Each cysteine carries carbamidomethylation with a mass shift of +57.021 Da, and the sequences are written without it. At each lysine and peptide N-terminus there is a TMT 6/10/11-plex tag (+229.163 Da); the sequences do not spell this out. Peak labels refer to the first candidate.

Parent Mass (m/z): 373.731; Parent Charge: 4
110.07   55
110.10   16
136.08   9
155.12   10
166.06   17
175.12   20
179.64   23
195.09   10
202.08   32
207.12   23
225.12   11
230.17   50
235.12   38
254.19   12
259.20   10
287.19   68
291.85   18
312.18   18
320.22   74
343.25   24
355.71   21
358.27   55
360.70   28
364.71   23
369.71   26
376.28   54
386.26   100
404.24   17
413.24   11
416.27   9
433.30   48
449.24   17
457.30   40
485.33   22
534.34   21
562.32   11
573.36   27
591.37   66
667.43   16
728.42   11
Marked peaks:
* 386.26 = b2
* 287.19 = b1
* 591.37 = y4
* 358.27 = a2
* 110.07 = imm. H
* 376.28 = y1
* 230.17 = tag ion
* 433.30 = y2
* 235.12 = PH internal
* 573.36 = y4-H2O
* 207.12 = PH-CO internal
* 364.71 = y5(2+)
* 485.33 = b3
* 355.71 = y5-H2O(2+)
* 534.34 = y3
* 404.24 = y6-H2O(2+)
* 667.43 = b5
* 413.24 = y6(2+)
* 728.42 = y5
* 259.20 = a1
* 195.09 = HG internal
* 416.27 = y2-NH3
Putative peptide: GVVS[-18.0106]LPHGTGK, probability 85%
Monoisotopic mass: 1490.8975 Da
Share of listed intensity explained: 65%
Cleavages seen: 9 of 10
Order not shown by the fragments: S4-L5

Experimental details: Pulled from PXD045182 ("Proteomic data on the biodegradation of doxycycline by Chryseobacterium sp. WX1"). The origin of the sample is Chryseobacterium sp. P567. Conditions of this sample: strain: WX1; material: cells; time: 24 h; medium: doxycycline degradation medium. Protein cleavage by trypsin. Peptides were fragmented with HCD and the spectra were recorded on Orbitrap Exploris 480.